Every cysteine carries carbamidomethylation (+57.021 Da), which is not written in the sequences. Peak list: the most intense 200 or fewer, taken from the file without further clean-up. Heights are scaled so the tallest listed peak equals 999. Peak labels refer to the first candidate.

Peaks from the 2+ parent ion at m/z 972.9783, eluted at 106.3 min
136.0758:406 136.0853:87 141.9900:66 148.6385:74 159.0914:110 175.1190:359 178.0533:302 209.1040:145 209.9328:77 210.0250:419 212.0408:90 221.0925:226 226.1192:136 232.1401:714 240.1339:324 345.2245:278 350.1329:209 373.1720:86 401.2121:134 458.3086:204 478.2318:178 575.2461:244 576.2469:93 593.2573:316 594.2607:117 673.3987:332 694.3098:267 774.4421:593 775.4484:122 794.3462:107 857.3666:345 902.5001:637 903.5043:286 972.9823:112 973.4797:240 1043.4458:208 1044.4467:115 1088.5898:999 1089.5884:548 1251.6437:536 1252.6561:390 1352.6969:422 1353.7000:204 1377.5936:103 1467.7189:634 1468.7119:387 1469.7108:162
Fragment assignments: {"136.0758": "imm Y", "159.0914": "imm W", "175.1190": "y1", "221.0925": "b2", "232.1401": "y2", "345.2245": "y3", "350.1329": "b3", "373.1720": "internal-EKD", "458.3086": "y4", "478.2318": "b4", "575.2461": "b5-H2O", "576.2469": "b5-H2O 13C", "593.2573": "b5", "594.2607": "b5 13C", "673.3987": "y6", "694.3098": "b6", "774.4421": "y7", "775.4484": "y7 13C", "857.3666": "b7", "902.5001": "y8", "903.5043": "y8 13C", "972.9823": "precursor(2+)", "973.4797": "precursor(2+) 13C", "1043.4458": "b8", "1044.4467": "b8 13C", "1088.5898": "y9", "1089.5884": "y9 13C", "1251.6437": "y10", "1252.6561": "y10 13C", "1352.6969": "y11", "1353.7000": "y11 13C", "1467.7189": "y12", "1468.7119": "y12 13C", "1469.7108": "y12 13C2"}
Proposed sequence: YGEKDTYWQTSQLLGR, very strong, 99%
Modified residues: none; Chemical formula: C87H129N23O28; Precursor error: +2.2 ppm; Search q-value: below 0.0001; Measured neutral mass: 1943.942 Da

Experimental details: Species listed for the study: Leishmania tarentolae and Trypanosoma cruzi cruzi. Proteolysis was carried out with trypsin. Acquisition details: instrument Q Exactive, fragmentation HCD.